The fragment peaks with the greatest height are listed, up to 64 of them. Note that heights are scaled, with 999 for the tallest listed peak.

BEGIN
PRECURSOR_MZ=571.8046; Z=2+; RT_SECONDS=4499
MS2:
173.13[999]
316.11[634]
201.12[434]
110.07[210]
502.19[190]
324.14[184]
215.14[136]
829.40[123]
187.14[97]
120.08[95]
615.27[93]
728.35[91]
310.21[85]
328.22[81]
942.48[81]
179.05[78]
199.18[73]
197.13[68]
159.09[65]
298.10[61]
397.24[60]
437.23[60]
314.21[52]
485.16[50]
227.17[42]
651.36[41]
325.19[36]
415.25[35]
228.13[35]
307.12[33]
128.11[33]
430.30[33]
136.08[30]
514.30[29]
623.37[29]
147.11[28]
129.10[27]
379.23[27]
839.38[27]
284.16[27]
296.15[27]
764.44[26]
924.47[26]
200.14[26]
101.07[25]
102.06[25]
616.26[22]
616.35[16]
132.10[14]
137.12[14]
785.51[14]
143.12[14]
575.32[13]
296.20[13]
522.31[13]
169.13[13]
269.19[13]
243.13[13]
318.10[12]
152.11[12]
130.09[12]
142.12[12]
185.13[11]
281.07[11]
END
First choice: SLLTLLWHC(cam)
Probability: 99%
Mods: carbamidomethylation on C9 | Molecular formula: C53H83N13O13S | Explained intensity: 82% | Backbone bonds with an ion: 7 of 8 | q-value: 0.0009 | Protein match: DNA-dependent protein kinase catalytic subunit (PRKDC, P78527) | Location: 1823-1831 | Species: Homo sapiens | Neutral mass: 1141.595 Da | Residues whose order the peaks leave open: S1-L2
Identified fragments:
* 173.13 = a2
* 316.11 = y2
* 201.12 = b2
* 110.07 = imm H
* 502.19 = y3
* 324.14 = internal WH
* 215.14 = internal LT
* 829.40 = y6
* 187.14 = internal LT-CO
* 615.27 = y4
* 728.35 = y5
* 310.21 = internal LLT-H2O
* 328.22 = internal LLT
* 942.48 = y7
* 179.05 = y1
* 199.18 = internal LL-CO
* 197.13 = internal LT-H2O
* 159.09 = imm W
* 298.10 = y2-H2O
* 397.24 = b4-H2O
* 437.23 = internal LWH
* 314.21 = b3
* 227.17 = internal LL
* 415.25 = b4
* 514.30 = internal TLLW
* 296.15 = internal WH-CO
* 924.47 = y7-H2O
* 296.20 = b3-H2O

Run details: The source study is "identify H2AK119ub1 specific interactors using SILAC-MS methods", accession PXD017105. Sampled organism(s): Homo sapiens. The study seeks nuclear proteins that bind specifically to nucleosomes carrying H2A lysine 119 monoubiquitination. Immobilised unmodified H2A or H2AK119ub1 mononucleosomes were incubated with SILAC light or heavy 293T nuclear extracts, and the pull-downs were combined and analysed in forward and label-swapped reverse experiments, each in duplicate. The sample: strain: HEK293T; material: nuclear extract pull-down; extract: mononucleosome pull-down, in-gel digest; bait: H2AK119ub1 mononucleosome and unmodified H2A mononucleosome mixed. Digestion enzyme: trypsin. MS instrument: Q Exactive | fragmentation: HCD.